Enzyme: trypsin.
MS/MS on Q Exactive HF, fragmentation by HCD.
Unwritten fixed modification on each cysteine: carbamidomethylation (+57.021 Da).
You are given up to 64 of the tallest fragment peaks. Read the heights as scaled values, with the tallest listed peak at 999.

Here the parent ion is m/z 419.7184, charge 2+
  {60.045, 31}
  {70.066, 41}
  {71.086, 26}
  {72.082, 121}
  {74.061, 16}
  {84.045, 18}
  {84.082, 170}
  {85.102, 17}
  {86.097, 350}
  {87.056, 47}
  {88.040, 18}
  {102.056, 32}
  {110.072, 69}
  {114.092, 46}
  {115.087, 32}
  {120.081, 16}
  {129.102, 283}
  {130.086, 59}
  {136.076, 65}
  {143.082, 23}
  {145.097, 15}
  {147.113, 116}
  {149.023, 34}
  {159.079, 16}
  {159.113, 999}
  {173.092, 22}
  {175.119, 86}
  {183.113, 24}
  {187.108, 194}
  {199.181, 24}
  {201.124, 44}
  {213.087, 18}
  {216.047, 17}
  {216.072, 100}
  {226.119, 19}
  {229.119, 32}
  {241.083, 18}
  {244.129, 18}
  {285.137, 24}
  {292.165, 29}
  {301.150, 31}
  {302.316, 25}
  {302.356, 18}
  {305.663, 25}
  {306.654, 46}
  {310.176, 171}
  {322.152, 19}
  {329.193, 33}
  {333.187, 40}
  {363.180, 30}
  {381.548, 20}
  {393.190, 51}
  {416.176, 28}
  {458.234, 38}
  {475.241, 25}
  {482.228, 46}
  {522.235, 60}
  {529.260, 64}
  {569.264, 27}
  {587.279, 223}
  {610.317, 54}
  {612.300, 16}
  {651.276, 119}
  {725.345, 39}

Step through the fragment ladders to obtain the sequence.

With m/z 419.7184 and charge 2+, the precursor has a neutral mass of 837.422 Da.

With water plus a proton (19.018) as the starting point, the y ladder from the C-terminus reads:
y1 147.113: +128.095 = K
y2 310.176: +163.063 = Y
y4 482.228: +172.052 = a gap consistent with D + G
y5 610.317: +128.089 = K
y6 725.345: +115.028 = D
What is left from the last y ion to MH+: 113.08 = L/I

b series, read from the N-terminus, beginning at a proton (1.007):
b2 229.119: +228.112 = a gap consistent with D + L/I, or E + V, or M + P
b(n) 529.260: +300.141 = a gap consistent with H + Y, or N + W
The whole peptide (MH+ - H2O) lies 291.16 above the last b ion, matching a gap consistent with K + Y

So far the sequence reads LDK[gap 172.052]YK, with masses in place of the unread parts. Each L may be isoleucine.

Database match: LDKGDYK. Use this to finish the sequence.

172.052 Da is GD, whose residues add up to 172.048.
The peptide's calculated mass is 837.423 Da.

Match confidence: very strong
Interpreted peaks:
imm. L/I	86.097
y1-H2O	129.102
y2	310.176
imm. K-NH3	84.082
y1	147.113
imm. Y	136.076
b5	529.260
y1-NH3	130.086
y5	610.317
y4	482.228
a2	201.124
y6	725.345
b2	229.119
int DKG	301.150
y6^2	363.180
y2-H2O	292.165
int DKGD	416.176
y5^2	305.663
imm. D	88.040